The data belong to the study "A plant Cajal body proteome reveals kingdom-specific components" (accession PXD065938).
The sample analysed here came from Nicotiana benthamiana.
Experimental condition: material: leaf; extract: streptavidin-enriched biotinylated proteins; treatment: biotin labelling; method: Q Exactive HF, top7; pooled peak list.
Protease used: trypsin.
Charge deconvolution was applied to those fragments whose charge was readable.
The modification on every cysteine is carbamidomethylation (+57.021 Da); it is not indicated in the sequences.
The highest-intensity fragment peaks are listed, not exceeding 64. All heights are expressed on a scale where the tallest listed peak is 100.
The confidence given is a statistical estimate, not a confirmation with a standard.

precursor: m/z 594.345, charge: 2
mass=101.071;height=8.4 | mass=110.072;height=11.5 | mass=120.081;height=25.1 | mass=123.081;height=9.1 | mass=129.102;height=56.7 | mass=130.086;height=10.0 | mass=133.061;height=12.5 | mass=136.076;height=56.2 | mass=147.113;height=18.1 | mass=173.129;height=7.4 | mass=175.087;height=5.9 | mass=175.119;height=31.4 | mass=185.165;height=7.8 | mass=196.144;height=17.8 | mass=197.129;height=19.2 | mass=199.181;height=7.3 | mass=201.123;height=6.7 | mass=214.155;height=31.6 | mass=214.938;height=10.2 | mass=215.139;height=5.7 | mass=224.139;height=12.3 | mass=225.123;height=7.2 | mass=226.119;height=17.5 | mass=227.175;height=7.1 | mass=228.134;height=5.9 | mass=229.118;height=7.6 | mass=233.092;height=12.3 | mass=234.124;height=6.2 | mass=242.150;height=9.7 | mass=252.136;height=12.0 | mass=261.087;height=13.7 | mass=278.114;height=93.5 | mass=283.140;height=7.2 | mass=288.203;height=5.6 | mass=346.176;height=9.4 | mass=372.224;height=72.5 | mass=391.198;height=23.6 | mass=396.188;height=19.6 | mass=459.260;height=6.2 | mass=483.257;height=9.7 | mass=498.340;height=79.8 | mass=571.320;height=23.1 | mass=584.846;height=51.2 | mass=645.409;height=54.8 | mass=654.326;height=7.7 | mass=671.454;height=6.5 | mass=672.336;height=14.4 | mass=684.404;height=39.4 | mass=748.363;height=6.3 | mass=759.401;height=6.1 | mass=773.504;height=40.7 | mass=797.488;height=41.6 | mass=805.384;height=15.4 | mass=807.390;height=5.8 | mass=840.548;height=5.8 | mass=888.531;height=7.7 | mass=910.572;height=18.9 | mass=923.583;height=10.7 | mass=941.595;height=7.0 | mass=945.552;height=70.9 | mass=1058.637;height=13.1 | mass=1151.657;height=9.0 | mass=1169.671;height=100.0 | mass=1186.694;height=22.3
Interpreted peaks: 101.071 -> imm Q, 129.102 -> y1-H2O+, 130.086 -> y1-NH3+, 136.076 -> imm Y, 147.113 -> y1+, 261.087 -> b2-NH3+, 278.114 -> b2+, 372.224 -> y3+, 391.198 -> b3+, 483.257 -> y4-NH3+, 571.320 -> y5+, 684.404 -> y6+, 797.488 -> y7+, 910.572 -> y8+
Proposed peptide: YNILLAQPQK (confident, 99%)
Mods: none
Elemental formula: C55H90N14O15
Calculated mass: 1186.6710 Da
Stretches of unproven order: Y1-N2, A6-Q7, P8-Q9